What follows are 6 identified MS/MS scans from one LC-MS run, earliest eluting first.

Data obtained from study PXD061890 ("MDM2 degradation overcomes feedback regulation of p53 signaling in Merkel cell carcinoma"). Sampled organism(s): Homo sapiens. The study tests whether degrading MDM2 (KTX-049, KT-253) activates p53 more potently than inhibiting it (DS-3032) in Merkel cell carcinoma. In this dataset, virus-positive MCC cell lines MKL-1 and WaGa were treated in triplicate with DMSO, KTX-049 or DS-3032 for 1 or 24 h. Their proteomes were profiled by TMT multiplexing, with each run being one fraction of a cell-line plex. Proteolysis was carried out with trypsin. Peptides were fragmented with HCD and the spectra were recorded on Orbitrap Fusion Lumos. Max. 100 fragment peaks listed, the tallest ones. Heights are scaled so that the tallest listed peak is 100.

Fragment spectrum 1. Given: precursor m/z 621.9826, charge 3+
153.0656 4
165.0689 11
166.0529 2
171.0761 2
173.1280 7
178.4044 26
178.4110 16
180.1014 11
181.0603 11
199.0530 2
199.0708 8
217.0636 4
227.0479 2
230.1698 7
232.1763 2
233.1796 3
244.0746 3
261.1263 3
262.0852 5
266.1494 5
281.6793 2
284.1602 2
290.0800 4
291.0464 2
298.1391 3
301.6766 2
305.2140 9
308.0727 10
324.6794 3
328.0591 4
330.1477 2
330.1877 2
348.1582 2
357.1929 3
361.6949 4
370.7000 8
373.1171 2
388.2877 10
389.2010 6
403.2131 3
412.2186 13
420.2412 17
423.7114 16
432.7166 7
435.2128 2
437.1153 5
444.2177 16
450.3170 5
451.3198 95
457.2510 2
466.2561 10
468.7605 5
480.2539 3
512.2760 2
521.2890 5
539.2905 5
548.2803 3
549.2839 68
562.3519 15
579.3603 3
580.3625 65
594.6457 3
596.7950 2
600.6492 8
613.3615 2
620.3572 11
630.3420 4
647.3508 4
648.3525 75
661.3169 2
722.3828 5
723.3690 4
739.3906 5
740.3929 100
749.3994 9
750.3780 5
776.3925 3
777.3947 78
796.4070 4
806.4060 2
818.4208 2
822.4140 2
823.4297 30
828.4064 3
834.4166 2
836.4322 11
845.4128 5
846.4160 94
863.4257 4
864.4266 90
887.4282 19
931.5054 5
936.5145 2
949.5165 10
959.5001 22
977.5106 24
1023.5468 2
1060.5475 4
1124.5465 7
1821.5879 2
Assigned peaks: 451.3198 -> y1 +K[+304.2071], 580.3625 -> y2 +E, 740.3929 -> y3 +C[+57.0215], 370.7000 -> y3++, 887.4282 -> y4 +M[+15.9949], 444.2177 -> y4++, 420.2412 -> b1 +[+304.2071]-D, 549.2839 -> b2 +E, 648.3525 -> b3 +V, 777.3947 -> b4 +E, 864.4266 -> b5 +S, 977.5106 -> b6 +L, 1124.5465 -> b7 +M[+15.9949], 562.3519 -> y2-H2O, 281.6793 -> y2-H2O++, 722.3828 -> y3-H2O, 723.3690 -> y3-NH3, 361.6949 -> y3-H2O++, 823.4297 -> y4-CH4SO, 412.2186 -> y4-CH4SO++, 435.2128 -> y4-H2O++, 936.5145 -> y5-CH4SO, 1023.5468 -> y6-CH4SO, 630.3420 -> b3-H2O, 846.4160 -> b5-H2O, 959.5001 -> b6-H2O, 1060.5475 -> b7-CH4SO, 521.2890 -> a2, 620.3572 -> a3, 749.3994 -> a4, 836.4322 -> a5, 949.5165 -> a6, 600.6492 -> p-CH4SO+++, 261.1263 -> LM[+15.9949] internal, 262.0852 -> C[+57.0215]E-CO internal, 290.0800 -> C[+57.0215]E internal, 308.0727 -> M[+15.9949]C[+57.0215] internal, 330.1477 -> SLM[+15.9949]-H2O internal, 348.1582 -> SLM[+15.9949] internal, 437.1153 -> M[+15.9949]C[+57.0215]E internal, 305.2140 -> intact tag
Putative peptide: [+304.2071]-DEVESLM[+15.9949]C[+57.0215]EK[+304.2071]
ID confidence: 99%
Runners-up: n/a
Precursor mass error: +0.5 ppm
From protein: Serine/threonine-protein kinase N1 (PKN1, Q16512)
Species: Homo sapiens
Order not fixed by the main ion series: none

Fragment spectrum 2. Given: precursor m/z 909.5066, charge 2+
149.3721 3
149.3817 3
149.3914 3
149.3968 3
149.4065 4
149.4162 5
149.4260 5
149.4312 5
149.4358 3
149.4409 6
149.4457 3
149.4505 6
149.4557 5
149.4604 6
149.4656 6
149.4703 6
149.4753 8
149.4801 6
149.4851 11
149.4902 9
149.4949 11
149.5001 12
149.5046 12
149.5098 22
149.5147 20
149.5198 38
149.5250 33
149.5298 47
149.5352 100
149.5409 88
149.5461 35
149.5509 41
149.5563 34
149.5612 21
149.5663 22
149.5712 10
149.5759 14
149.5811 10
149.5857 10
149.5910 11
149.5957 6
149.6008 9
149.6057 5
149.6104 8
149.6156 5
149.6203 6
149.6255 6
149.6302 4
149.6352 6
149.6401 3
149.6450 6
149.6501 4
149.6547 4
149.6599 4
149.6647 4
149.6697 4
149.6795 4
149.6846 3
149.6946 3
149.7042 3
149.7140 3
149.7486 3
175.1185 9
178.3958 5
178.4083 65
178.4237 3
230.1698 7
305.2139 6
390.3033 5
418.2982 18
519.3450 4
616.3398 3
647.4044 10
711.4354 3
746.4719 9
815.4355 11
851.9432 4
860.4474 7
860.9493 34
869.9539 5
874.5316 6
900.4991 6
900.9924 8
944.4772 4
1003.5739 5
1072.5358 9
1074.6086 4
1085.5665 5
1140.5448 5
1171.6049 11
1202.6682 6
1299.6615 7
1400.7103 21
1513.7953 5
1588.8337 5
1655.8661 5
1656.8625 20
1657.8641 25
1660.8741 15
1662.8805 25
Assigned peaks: 175.1185 -> y1 +R, 616.3398 -> y5, 815.4355 -> y7 +AQ, 944.4772 -> y8 +E, 1072.5358 -> y9 +Q, 1171.6049 -> y10 +V, 1299.6615 -> y11 +Q, 1400.7103 -> y12 +T, 418.2982 -> b1 +[+304.2071]-L, 519.3450 -> b2 +T, 647.4044 -> b3 +Q, 746.4719 -> b4 +V, 874.5316 -> b5 +Q, 1003.5739 -> b6 +E, 1074.6086 -> b7 +A, 1202.6682 -> b8 +Q, 390.3033 -> a1, 900.4991 -> p-H2O++, 900.9924 -> p-NH3++, 305.2139 -> intact tag
Putative peptide: [+304.2071]-LTQVQEAQLQAER
ID confidence: 90%
Runners-up: n/a
Precursor mass error: +1.0 ppm
From protein: Serine/threonine-protein kinase MRCK gamma (CDC42BPG, Q6DT37)
Species: Homo sapiens
Order not fixed by the main ion series: L9-E12

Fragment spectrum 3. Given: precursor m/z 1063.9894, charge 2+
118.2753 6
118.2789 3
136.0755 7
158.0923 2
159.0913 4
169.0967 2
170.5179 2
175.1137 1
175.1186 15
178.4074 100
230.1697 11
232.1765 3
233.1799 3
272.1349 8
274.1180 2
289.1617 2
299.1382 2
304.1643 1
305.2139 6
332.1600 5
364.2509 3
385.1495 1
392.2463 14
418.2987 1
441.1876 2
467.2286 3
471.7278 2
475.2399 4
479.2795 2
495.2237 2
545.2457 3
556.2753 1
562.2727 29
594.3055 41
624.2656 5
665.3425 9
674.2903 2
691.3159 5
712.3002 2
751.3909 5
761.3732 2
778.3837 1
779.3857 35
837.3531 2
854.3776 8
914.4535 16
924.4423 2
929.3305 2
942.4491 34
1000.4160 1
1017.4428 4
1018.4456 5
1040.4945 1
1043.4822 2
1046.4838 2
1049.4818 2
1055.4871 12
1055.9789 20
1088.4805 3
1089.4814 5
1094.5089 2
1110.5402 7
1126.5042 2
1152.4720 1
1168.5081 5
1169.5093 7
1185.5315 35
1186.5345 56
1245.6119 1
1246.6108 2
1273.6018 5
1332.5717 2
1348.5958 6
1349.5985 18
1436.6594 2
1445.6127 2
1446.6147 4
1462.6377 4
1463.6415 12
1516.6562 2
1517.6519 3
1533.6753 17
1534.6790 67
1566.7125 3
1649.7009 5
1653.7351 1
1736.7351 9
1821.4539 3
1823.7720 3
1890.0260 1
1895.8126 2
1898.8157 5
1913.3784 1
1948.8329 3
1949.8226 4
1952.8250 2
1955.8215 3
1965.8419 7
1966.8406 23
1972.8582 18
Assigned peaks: 175.1186 -> y1 +R, 289.1617 -> y2 +N, 475.2399 -> y3 +W, 562.2727 -> y4 +S, 691.3159 -> y5 +E, 854.3776 -> y6 +Y, 1017.4428 -> y7 +Y, 1088.4805 -> y8 +A, 1185.5315 -> y9 +P, 1348.5958 -> y10 +Y, 1462.6377 -> y11 +N, 1533.6753 -> y12 +A, 392.2463 -> b1 +[+304.2071]-S, 479.2795 -> b2 +S, 594.3055 -> b3 +D, 665.3425 -> b4 +A, 779.3857 -> b5 +N, 942.4491 -> b6 +Y, 1110.5402 -> b8 +PA, 1273.6018 -> b9 +Y, 1436.6594 -> b10 +Y, 158.0923 -> y1-NH3, 272.1349 -> y2-NH3, 545.2457 -> y4-NH3, 674.2903 -> y5-NH3, 837.3531 -> y6-NH3, 1000.4160 -> y7-NH3, 1168.5081 -> y9-NH3, 1445.6127 -> y11-NH3, 1516.6562 -> y12-NH3, 761.3732 -> b5-H2O, 924.4423 -> b6-H2O, 364.2509 -> a1, 751.3909 -> a5, 914.4535 -> a6, 1245.6119 -> a9, 169.0967 -> PA internal, 274.1180 -> SW internal, 332.1600 -> YPA internal, 495.2237 -> YPAY internal, 624.2656 -> PAYYE internal, 136.0755 -> imm(Y), 159.0913 -> imm(W), 305.2139 -> intact tag, 1018.4456 -> y7 M+1, 1169.5093 -> y9-NH3 M+1, 1517.6519 -> y12-NH3 M+1
Putative peptide: [+304.2071]-SSDANYPAYYESWNR
ID confidence: 99%
Runners-up: n/a
Precursor mass error: -1.1 ppm
From protein: Histone-lysine N-methyltransferase SETD1A (SETD1A, O15047)
Species: Homo sapiens
Order not fixed by the main ion series: none

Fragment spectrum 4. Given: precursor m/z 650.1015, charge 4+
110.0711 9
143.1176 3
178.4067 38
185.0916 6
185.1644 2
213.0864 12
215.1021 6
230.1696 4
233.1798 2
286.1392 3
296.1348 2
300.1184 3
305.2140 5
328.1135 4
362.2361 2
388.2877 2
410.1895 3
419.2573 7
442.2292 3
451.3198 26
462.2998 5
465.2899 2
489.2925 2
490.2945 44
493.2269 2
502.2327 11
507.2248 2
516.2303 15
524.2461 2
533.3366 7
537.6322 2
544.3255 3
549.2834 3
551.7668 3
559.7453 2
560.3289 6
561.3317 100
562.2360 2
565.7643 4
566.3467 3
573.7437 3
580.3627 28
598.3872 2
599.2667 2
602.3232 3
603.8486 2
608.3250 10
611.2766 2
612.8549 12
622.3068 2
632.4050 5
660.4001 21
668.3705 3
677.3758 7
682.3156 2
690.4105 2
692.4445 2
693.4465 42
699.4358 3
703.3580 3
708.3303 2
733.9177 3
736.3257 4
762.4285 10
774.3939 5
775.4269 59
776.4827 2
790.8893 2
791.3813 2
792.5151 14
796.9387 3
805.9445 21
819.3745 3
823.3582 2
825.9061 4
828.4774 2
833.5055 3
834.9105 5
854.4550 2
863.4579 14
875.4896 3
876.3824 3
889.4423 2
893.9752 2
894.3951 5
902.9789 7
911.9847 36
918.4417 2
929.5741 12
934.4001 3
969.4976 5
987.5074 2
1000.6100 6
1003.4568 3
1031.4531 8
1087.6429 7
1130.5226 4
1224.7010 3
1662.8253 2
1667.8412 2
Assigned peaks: 451.3198 -> y1 +K[+304.2071], 580.3627 -> y2 +E, 693.4465 -> y3 +L, 792.5151 -> y4 +V, 929.5741 -> y5 +H, 465.2899 -> y5++, 1000.6100 -> y6 +A, 1087.6429 -> y7 +S, 544.3255 -> y7++, 1224.7010 -> y8 +H, 612.8549 -> y8++, 677.3758 -> y9++ +E, 733.9177 -> y10++ +L, 762.4285 -> y11++ +G, 805.9445 -> y12++ +S, 537.6322 -> y12+++, 863.4579 -> y13++ +D, 911.9847 -> y14++ +P, 608.3250 -> y14+++, 969.4976 -> y15++ +D, 362.2361 -> b1 +[+304.2071]-G, 419.2573 -> b2 +G, 490.2945 -> b3 +A, 561.3317 -> b4 +A, 660.4001 -> b5 +V, 775.4269 -> b6 +D, 987.5074 -> b8 +PD, 834.9105 -> b15++, 603.8486 -> y8-H2O++, 668.3705 -> y9-H2O++, 796.9387 -> y12-H2O++, 902.9789 -> y14-H2O++, 825.9061 -> b15-H2O++, 462.2998 -> a3, 533.3366 -> a4, 632.4050 -> a5, 185.0916 -> DP-CO internal, 213.0864 -> DP internal, 215.1021 -> VD internal, 286.1392 -> AVD internal, 296.1348 -> HSA internal, 300.1184 -> PDS internal, 328.1135 -> DPD internal, 599.2667 -> PDSGLE internal, 110.0711 -> imm(H), 305.2140 -> intact tag
Putative peptide: [+304.2071]-GGAAVDPDSGLEHSAHVLEK[+304.2071]
ID confidence: 99%
Runners-up: n/a
Precursor mass error: +1.0 ppm
From protein: Poly [ADP-ribose] polymerase 1 (PARP1, P09874)
Species: Homo sapiens
Order not fixed by the main ion series: none

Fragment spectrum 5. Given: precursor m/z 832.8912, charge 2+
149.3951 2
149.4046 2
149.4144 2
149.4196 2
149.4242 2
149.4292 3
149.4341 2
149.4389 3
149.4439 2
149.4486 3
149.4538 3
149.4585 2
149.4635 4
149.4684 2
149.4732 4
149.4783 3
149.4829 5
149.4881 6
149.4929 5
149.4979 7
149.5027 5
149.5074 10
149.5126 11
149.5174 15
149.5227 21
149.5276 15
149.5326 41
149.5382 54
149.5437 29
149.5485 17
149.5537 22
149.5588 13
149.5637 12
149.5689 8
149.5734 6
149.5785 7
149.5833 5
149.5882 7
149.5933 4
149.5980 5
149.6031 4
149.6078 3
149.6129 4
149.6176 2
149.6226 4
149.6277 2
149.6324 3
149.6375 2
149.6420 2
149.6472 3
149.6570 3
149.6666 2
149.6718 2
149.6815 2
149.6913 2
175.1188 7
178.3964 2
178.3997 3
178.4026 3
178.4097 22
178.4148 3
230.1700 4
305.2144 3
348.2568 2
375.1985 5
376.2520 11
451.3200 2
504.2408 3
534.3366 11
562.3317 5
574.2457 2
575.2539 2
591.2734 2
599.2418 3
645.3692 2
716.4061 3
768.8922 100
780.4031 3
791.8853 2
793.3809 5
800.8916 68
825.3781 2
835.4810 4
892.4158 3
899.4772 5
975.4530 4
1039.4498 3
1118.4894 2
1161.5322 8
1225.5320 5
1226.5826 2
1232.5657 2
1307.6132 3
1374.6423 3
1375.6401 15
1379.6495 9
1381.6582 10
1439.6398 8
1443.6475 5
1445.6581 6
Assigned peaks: 175.1188 -> y1 +R, 375.1985 -> y3 +AE, 504.2408 -> y4 +E, 591.2734 -> y5 +S, 376.2520 -> b1 +[+304.2071]-A, 562.3317 -> b2 +W, 780.4031 -> b4 +M[+15.9949]A, 1161.5322 -> b7 +FM[+15.9949]S, 574.2457 -> y5-NH3, 892.4158 -> y8-CH4SO, 1039.4498 -> y9-CH4SO, 1225.5320 -> y10-CH4SO, 645.3692 -> b3-CH4SO, 716.4061 -> b4-CH4SO, 1226.5826 -> b8-CH4SO, 348.2568 -> a1, 534.3366 -> a2, 800.8916 -> p-CH4SO++, 305.2144 -> intact tag
Putative peptide: [+304.2071]-AWM[+15.9949]AFM[+15.9949]SEAER
ID confidence: 90%
Runners-up: n/a
Precursor mass error: +1.2 ppm
From protein: Protein kinase C and casein kinase substrate in neurons protein 2 (PACSIN2, Q9UNF0)
Species: Homo sapiens
Order not fixed by the main ion series: M3-A4, F5-M6, A9-E10

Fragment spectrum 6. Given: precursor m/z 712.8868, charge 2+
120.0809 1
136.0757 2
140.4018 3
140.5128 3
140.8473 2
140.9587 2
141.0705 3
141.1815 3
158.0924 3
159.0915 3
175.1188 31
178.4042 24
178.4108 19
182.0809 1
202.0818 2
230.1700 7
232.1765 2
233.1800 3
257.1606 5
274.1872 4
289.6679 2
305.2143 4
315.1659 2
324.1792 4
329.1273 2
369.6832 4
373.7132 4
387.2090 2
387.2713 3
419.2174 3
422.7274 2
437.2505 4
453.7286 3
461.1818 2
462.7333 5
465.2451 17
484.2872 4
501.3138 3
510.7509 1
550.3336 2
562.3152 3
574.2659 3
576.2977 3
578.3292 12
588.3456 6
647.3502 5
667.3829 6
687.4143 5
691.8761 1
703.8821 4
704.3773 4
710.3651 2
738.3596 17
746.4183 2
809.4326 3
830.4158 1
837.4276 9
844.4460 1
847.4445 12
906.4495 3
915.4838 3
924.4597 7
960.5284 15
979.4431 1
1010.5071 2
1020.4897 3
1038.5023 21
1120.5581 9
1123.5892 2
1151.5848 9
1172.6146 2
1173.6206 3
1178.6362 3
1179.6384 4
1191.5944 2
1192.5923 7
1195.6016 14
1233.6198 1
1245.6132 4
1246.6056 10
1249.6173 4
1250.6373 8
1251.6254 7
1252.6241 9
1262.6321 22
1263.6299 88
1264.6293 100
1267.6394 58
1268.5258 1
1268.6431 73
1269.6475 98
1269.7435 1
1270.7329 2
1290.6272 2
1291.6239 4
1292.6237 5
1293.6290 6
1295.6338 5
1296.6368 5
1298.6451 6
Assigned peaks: 175.1188 -> y1 +R, 274.1872 -> y2 +V, 387.2713 -> y3 +I, 501.3138 -> y4 +N, 588.3456 -> y5 +S, 687.4143 -> y6 +V, 847.4445 -> y7 +C[+57.0215], 960.5284 -> y8 +I, 465.2451 -> b1 +[+304.2071]-C[+57.0215], 578.3292 -> b2 +I, 738.3596 -> b3 +C[+57.0215], 837.4276 -> b4 +V, 924.4597 -> b5 +S, 1038.5023 -> b6 +N, 1151.5848 -> b7 +I, 158.0924 -> y1-NH3, 257.1606 -> y2-NH3, 484.2872 -> y4-NH3, 830.4158 -> y7-NH3, 906.4495 -> b5-H2O, 1020.4897 -> b6-H2O, 1233.6198 -> b8-NH3, 437.2505 -> a1, 550.3336 -> a2, 710.3651 -> a3, 809.4326 -> a4, 1010.5071 -> a6, 1123.5892 -> a7, 703.8821 -> p-H2O++, 704.3773 -> p-NH3++, 315.1659 -> SNI internal, 461.1818 -> C[+57.0215]VSN internal, 305.2143 -> intact tag
Putative peptide: [+304.2071]-C[+57.0215]IC[+57.0215]VSNIVR
ID confidence: 99%
Runners-up: n/a
Precursor mass error: -0.7 ppm
From protein: AT-rich interactive domain-containing protein 1B (ARID1B, Q8NFD5)
Species: Homo sapiens
Order not fixed by the main ion series: none